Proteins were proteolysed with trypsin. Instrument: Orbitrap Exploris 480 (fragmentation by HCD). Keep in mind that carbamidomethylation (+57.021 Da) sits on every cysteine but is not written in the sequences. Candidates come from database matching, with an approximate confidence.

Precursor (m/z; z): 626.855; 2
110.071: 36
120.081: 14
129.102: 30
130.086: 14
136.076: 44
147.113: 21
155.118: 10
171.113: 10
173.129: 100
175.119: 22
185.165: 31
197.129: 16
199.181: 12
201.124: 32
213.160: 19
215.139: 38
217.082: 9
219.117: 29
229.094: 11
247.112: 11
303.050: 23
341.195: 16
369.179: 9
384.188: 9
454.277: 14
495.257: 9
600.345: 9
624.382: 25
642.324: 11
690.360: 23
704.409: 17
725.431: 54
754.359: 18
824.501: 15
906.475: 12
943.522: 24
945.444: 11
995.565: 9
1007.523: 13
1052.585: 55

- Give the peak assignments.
  immonium H = 110.071, y1-H2O = 129.102, y1-NH3 = 130.086, y1 = 147.113, internal-LG = 171.113, a2 = 173.129, b2 = 201.124, internal-GGN = 229.094, y3 = 341.195, y4 = 454.277, y6 = 624.382, y7 = 725.431, y8 = 824.501, y10 = 995.565, y11 = 1052.585

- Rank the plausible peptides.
  SLGGNVTGLLGHK (confidence 99%)

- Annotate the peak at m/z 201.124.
  The peak at m/z 201.124 is assigned to b2, which represents the first 2 residues (SL), charge 1+.

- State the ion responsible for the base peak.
  Peak at m/z 173.129, assigned a2: the first 2 residues (SL), charge 1+, minus CO.

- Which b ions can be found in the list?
  b2.